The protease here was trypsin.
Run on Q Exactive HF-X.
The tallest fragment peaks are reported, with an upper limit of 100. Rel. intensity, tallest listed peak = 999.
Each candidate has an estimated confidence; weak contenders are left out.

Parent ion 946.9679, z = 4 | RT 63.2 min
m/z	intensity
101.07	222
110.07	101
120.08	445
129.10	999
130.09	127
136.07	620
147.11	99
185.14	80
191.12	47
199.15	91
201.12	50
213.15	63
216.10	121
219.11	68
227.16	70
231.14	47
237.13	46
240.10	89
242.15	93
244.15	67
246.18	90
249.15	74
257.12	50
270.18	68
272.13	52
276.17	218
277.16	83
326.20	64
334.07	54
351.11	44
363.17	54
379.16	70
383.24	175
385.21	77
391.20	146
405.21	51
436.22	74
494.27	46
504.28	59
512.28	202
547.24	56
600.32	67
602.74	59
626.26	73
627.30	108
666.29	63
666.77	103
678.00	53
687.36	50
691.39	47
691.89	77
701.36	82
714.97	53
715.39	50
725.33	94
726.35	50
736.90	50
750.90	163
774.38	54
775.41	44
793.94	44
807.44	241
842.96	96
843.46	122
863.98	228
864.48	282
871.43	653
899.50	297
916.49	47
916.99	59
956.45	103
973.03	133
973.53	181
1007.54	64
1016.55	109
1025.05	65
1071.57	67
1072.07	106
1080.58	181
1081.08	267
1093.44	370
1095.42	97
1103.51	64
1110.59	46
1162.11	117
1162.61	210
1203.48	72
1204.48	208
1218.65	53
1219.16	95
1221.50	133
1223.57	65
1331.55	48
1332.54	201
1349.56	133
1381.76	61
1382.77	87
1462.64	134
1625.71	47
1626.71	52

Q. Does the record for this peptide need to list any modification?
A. Yes. Present: cysteinylation on C24.

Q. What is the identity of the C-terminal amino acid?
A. Lysine (K).

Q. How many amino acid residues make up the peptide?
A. Peptide length = 31 residues.

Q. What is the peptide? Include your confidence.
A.
* FKDLGEEHFKGLVLIAFSQYLQQC[+119.0041]PFDEHVK, probability 90%

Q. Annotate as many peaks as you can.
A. 101.07 imm Q, 110.07 imm H, 120.08 imm F, 129.10 y1-H2O, 136.07 imm Y, 147.11 y1, 216.10 int(SQ), 237.13 int(HV), 242.15 int(LQ), 246.18 y2, 257.12 int(QQ), 270.18 int(GLV), 276.17 b2, 363.17 int(FSQ), 379.16 int(SQY), 391.20 b3, 405.21 int(QYL), 436.22 y7++, 494.27 y4-H2O, 504.28 b4, 512.28 y4, 602.74 y9-NH3++, 626.26 int(PFDEH), 666.77 y10-NH3++, 701.36 b12++, 725.33 int(PFDEHV), 750.90 b13++, 774.38 y6, 807.44 b14++, 863.98 b15++, 864.48 b15++ iso1, 871.43 y7, 899.50 b16++, 956.45 b8, 973.03 b17++, 973.53 b17++ iso1, 1007.54 b18-H2O++, 1016.55 b18++, 1071.57 b19-H2O++, 1072.07 b19-NH3++, 1080.58 b19++, 1081.08 b19++ iso1, 1093.44 y8, 1103.51 b9, 1162.11 b20++, 1162.61 b20++ iso1, 1203.48 y9-H2O, 1204.48 y9-NH3, 1218.65 b21++, 1219.16 b21++ iso1, 1221.50 y9, 1331.55 y10-H2O, 1332.54 y10-NH3, 1349.56 y10, 1462.64 y11, 1625.71 y12, 1626.71 y12 iso1

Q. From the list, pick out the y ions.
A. y1, y2, y4, y6, y7, y8, y9, y10, y11 and y12.

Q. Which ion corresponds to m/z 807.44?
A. Peak at m/z 807.44, assigned b14++: the first 14 residues (FKDLGEEHFKGLVL), charge 2+.

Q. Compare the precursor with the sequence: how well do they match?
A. That is an error of -0.1 ppm, since the calculated m/z is 946.9680.